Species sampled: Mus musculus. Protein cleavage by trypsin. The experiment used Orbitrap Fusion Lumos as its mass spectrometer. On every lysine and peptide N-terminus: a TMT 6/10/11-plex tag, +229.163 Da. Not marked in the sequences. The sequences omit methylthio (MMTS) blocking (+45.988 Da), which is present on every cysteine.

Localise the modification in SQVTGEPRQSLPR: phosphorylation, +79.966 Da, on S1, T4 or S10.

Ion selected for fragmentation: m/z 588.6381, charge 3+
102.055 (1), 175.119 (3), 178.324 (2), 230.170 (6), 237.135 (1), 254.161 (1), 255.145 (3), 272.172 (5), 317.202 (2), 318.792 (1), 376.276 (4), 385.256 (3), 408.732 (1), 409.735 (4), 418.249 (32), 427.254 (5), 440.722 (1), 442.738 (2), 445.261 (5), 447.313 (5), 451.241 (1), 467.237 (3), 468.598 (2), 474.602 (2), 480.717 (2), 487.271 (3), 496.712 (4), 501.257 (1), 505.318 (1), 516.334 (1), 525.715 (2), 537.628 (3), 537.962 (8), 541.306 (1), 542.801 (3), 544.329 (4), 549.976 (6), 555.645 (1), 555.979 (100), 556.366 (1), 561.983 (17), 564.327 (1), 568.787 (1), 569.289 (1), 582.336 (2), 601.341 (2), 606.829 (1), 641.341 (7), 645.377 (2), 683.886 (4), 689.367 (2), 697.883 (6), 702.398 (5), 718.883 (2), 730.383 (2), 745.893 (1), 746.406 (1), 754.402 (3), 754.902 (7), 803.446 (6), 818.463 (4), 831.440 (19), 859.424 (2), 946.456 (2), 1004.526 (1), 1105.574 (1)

Site assignment: S10 (SQVTGEPRQS[Phospho]LPR). A modification at S10 accounts for y7^2 at 467.237, b5 at 702.398 and b6 at 831.440, whereas one at T4 does not. Agreement with b2 at 445.261, b5 at 702.398 and b6 at 831.440 is found for S10 but not for S1.

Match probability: 99%
Identified fragments: 175.12: y1 +R, 272.17: y2 +P, 385.26: y3 +L, 467.24: y7^2, 317.20: b1 +S, 445.26: b2 +Q, 544.33: b3 +V, 645.38: b4 +T, 702.40: b5 +G, 831.44: b6 +E, 542.80: b8^2 +PR, 606.83: b9^2 +Q, 254.16: y2-H2O, 255.15: y2-NH3, 582.34: y5-H3PO4, 418.25: y7-H3PO4^2, 427.25: b2-H2O, 641.34: b10-H3PO4^2, 697.88: b11-H3PO4^2, 746.41: b12-H3PO4^2, 516.33: a3, 803.45: a6, 555.98: prec-H3PO4^3, 102.06: Imm-E, 230.17: tag ion